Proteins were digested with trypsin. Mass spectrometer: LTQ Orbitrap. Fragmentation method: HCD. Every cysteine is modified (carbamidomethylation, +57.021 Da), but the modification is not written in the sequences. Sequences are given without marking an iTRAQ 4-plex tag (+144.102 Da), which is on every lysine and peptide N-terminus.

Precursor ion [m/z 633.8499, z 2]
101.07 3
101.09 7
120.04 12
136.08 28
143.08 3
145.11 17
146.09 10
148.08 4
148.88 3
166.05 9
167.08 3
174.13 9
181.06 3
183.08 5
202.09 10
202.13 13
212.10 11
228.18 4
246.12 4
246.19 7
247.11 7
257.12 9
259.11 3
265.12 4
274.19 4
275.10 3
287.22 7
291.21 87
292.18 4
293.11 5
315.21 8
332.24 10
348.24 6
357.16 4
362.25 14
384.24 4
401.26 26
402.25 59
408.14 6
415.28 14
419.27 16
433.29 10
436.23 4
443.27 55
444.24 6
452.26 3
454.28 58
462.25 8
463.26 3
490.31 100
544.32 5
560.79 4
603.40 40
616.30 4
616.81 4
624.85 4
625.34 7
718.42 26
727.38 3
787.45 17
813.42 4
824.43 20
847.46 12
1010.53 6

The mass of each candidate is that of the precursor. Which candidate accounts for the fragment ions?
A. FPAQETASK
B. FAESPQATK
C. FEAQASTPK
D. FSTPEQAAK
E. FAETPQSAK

D, namely FSTPEQAAK. Matching b and y ions: 2 for A, 2 for B, 2 for C, 5 for D and 3 for E.

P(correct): 99%
Interpreted peaks:
y1	291.21
tag ion	145.11
y6	787.45
y3-H2O	415.28
y2	362.25
y3	433.29
b3-H2O	462.25
p-NH3++	625.34
y4-NH3	544.32
p-H2O++	624.85
b1	292.18
y1-NH3	274.19
y7-NH3++	436.23
a3	452.26
Imm-Q	101.07